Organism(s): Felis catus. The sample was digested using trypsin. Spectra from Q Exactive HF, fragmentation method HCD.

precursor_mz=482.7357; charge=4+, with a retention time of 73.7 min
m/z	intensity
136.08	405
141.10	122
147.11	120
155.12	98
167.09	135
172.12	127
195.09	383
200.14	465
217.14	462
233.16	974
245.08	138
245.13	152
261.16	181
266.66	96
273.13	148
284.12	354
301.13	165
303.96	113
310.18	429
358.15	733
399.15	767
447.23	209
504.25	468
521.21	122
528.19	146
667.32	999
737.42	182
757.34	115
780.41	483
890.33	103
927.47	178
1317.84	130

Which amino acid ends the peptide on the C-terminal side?
Lysine, symbol K.

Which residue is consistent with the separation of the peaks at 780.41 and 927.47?
The gap is 147.06, which matches phenylalanine (F), residue mass 147.07.

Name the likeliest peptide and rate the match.
TKPADDEMLFIYGHYK
Match probability: 0.99

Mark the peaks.
imm(Y) 136.08, y1 147.11, int PAD 284.12, y2 310.18, int YGH 358.15, int PADD 399.15, y3 447.23, y4 504.25, int YGHY 521.21, int PADDE 528.19, y5 667.32, b7 757.34, y6 780.41, y7 927.47

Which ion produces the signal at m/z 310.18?
The peak at m/z 310.18 comes from y2, that is, the last 2 residues (YK), charge 1+.

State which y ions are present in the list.
y1, y2, y3, y4, y5, y6 and y7.